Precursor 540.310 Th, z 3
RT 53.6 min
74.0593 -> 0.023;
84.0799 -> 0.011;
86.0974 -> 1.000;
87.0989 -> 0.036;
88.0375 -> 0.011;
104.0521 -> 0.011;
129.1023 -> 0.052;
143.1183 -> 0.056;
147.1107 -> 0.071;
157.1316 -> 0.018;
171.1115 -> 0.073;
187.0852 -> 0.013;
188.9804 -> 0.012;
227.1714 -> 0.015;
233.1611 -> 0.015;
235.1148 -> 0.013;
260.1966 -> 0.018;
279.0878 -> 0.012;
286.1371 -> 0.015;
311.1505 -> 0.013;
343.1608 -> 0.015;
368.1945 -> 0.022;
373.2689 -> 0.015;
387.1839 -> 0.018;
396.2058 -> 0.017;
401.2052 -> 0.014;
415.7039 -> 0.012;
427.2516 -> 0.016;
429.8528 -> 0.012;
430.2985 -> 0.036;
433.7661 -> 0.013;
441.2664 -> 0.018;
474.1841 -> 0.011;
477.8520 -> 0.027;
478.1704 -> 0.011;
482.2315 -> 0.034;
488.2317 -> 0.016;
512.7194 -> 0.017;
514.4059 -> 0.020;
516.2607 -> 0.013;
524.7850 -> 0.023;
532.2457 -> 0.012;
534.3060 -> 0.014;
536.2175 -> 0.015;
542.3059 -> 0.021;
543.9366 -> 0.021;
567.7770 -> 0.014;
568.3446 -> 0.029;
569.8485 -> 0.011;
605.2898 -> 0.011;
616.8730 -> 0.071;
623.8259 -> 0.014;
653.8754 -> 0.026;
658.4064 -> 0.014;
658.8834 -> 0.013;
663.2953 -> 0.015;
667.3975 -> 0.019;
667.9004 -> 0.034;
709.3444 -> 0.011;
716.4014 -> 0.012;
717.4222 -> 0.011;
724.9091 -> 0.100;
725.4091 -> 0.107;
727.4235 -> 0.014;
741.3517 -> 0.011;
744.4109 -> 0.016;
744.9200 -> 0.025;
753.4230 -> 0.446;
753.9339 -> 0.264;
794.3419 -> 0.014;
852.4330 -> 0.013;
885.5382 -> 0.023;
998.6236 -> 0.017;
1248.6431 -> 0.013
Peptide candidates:
* LGDTPHLNDIIGIIK [high, 99%]
Molecular formula: C73H123N19O22; Theoretical neutral mass: 1617.9090 Da; Intensity explained: 71%; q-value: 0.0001; Protein: ATP synthase gamma chain (atpG, G4SWW8); Residues: 141-155; Neutral mass: 1617.908 Da; Residues whose order the peaks leave open: N8-D9
Ion assignments: [(86.0974, "L/I immonium"), (753.4230, "y14++"), (725.4091, "y13++ M+1"), (724.9091, "y13++"), (171.1115, "b2"), (616.8730, "y11++"), (147.1107, "y1"), (143.1183, "a2"), (129.1023, "y1-H2O"), (430.2985, "y4"), (482.2315, "b9++"), (568.3446, "y10++"), (744.9200, "y14-NH3++"), (885.5382, "y8"), (74.0593, "y1++"), (667.3975, "y12++"), (387.1839, "b4"), (260.1966, "y2"), (998.6236, "y9"), (744.4109, "y14-H2O++"), (343.1608, "internal-LND"), (286.1371, "b3"), (534.3060, "p-H2O+++"), (623.8259, "b12++"), (311.1505, "b6++"), (658.8834, "y12-NH3++"), (716.4014, "y13-NH3++"), (415.7039, "b8-H2O++"), (84.0799, "K-NH3 immonium")]

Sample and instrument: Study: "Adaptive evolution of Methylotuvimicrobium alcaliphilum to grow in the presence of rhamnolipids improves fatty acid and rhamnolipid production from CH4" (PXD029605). The sample was obtained from Methylotuvimicrobium alcaliphilum 20Z. The study asks how a Methylotuvimicrobium alcaliphilum strain adapted by laboratory evolution to tolerate rhamnolipids differs from its parent when grown on methane without rhamnolipids. The wild-type and adapted (DASS) strains were grown in triplicate in Pi medium under methane–air, and cells were harvested at 24 and 48 h for whole-proteome analysis. Proteomic results were combined with metabolite and fatty acid measurements. The sample: material: cells; medium: Pi medium with methane. Enzymatic digestion was performed using trypsin. Source instrument: 6550 iFunnel Q-TOF LC/MS.